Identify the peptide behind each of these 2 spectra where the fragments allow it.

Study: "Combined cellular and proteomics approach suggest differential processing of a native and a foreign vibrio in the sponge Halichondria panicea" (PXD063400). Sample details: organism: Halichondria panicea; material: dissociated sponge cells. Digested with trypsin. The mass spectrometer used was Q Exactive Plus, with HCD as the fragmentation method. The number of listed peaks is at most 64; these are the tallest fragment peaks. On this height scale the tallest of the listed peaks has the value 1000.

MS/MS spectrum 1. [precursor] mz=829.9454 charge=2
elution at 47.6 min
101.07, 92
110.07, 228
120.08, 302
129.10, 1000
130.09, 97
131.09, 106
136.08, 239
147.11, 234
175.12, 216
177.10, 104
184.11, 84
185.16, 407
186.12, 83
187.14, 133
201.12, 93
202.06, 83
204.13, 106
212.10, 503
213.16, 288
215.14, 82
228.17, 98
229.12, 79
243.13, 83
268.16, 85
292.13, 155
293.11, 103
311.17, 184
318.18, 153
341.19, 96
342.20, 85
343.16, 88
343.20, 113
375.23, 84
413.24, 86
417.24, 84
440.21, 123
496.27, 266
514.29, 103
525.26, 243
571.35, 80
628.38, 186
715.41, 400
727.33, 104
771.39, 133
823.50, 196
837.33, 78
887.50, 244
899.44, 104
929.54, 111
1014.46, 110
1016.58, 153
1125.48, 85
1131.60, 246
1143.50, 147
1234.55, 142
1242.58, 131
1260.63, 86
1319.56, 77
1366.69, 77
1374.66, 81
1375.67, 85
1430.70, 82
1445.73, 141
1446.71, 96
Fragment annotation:
m/z 129.10: y(1)-H2O
m/z 130.09: y(1)-NH3
m/z 147.11: y(1)
m/z 228.17: b(2)
m/z 318.18: y(3)
m/z 343.20: b(3)
m/z 417.24: y(4)
m/z 771.39: y(14)-NH3²⁺
m/z 1430.70: y(13)
ID: VKDTDEVPMILVGNK isolated at M+1 (40%) / VKDTEDVPMILVGNK isolated at M+1 (25%) / anything else (35%)
The fragments do not clearly separate these candidates.

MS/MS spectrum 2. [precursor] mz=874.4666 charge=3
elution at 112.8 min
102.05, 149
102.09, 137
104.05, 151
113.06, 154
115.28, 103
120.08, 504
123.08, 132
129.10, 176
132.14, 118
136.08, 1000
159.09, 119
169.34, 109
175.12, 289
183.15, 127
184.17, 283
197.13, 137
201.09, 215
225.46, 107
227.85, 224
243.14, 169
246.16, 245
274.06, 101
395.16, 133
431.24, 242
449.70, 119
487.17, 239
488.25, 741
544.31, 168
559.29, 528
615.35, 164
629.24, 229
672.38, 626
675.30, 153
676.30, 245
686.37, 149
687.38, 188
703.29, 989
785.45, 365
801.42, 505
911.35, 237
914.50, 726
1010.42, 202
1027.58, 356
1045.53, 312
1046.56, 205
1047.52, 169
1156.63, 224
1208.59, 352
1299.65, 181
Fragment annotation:
m/z 102.05: E immonium
m/z 104.05: M immonium
m/z 136.08: Y immonium
m/z 175.12: y(1)
m/z 197.13: internal-PV
m/z 201.09: internal-AE
m/z 243.14: internal-LE
m/z 246.16: y(2)
m/z 431.24: b(4)
m/z 488.25: y(5)
m/z 544.31: b(5)
m/z 559.29: y(6)
m/z 615.35: b(6)
m/z 672.38: y(7)
m/z 785.45: b(8)
m/z 801.42: y(8)
m/z 914.50: y(9)
ID: APVYLAAVM[+15.9949]EYLAAEVLELAGNAAR (90%)